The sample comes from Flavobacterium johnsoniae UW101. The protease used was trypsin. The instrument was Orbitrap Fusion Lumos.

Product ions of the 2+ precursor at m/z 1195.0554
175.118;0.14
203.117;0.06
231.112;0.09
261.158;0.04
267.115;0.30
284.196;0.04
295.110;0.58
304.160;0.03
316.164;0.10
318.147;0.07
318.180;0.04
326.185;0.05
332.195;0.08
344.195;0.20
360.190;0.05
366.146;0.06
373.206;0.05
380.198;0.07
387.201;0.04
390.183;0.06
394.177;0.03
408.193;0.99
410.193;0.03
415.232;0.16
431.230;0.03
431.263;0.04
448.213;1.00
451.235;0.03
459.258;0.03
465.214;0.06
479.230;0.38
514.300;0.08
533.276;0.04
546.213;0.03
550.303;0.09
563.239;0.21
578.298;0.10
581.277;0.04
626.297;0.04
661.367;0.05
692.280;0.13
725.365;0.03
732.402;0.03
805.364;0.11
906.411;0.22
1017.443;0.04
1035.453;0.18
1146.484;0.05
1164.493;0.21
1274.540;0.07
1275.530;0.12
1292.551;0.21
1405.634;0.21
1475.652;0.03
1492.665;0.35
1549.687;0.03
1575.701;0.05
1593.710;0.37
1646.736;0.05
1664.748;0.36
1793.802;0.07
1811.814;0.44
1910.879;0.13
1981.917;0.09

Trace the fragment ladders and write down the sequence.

Precursor record: m/z 1195.0554 | charge 2+ | neutral mass 2388.096 Da.

y ions read from the C-terminal end; the starting point is water plus a proton (19.018):
y1 175.118: +156.100 = R
y2 304.160: +129.042 = E
y4 448.213: +144.053 = perhaps G + S (order unknown)
y5 563.239: +115.026 = D
y6 692.280: +129.041 = E
y7 805.364: +113.084 = L/I
y8 906.411: +101.047 = T
y9 1035.453: +129.042 = E
y10 1164.493: +129.040 = E
y11 1292.551: +128.058 = Q
y12 1405.634: +113.083 = L/I
y13 1492.665: +87.031 = S
y14 1593.710: +101.045 = T
y15 1664.748: +71.038 = A
y16 1811.814: +147.066 = F
y17 1910.879: +99.065 = V
y18 1981.917: +71.038 = A
From the last y ion to the intact peptide (MH+): 407.19 = a gap that this step does not resolve

Reading the b ions from the N-terminus, with a proton (1.007) as the start:
b2 295.110: +294.103 = perhaps F + M(+15.99), or M + Y (order unknown)
b3 408.193: +113.083 = L/I
b4 479.230: +71.037 = A
b5 578.298: +99.068 = V
b6 725.365: +147.067 = F

Putting the steps together: <294.103>LAVFATSLQEETLED<144.053>ER. This is not a full sequence. L is written for L/I.

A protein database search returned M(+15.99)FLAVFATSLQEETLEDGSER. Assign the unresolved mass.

294.103 Da is M(+15.99)F, whose residues add up to 294.104.
144.053 Da is GS, whose residues add up to 144.053.
The peptide's calculated mass is 2388.116 Da.

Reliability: 99%
Labelled peaks:
ion	m/z
y1	175.12
y2	304.16
y4	448.21
y5	563.24
y6	692.28
y7	805.36
y8	906.41
y9	1035.45
y10	1164.49
y11	1292.55
y12	1405.63
y13	1492.67
y14	1593.71
y15	1664.75
y16	1811.81
y17	1910.88
y18	1981.92
b2	295.11
b3	408.19
b4	479.23
b5	578.30
b6	725.37
y5-NH3	546.21
y9-H2O	1017.44
y10-H2O	1146.48
y11-H2O	1274.54
y11-NH3	1275.53
y13-NH3	1475.65
y14-H2O	1575.70
y15-H2O	1646.74
y16-H2O	1793.80
b2-CH4SO	231.11
b3-CH4SO	344.20
b3-H2O	390.18
b4-CH4SO	415.23
b5-CH4SO	514.30
b6-CH4SO	661.37
b7-CH4SO	732.40
a2	267.12
a3	380.20
a4	451.24
a5	550.30
int FL	261.16
int LAV	284.20
int AVF	318.18
int FLA	332.20
int ATSL	373.21
int FLAV	431.26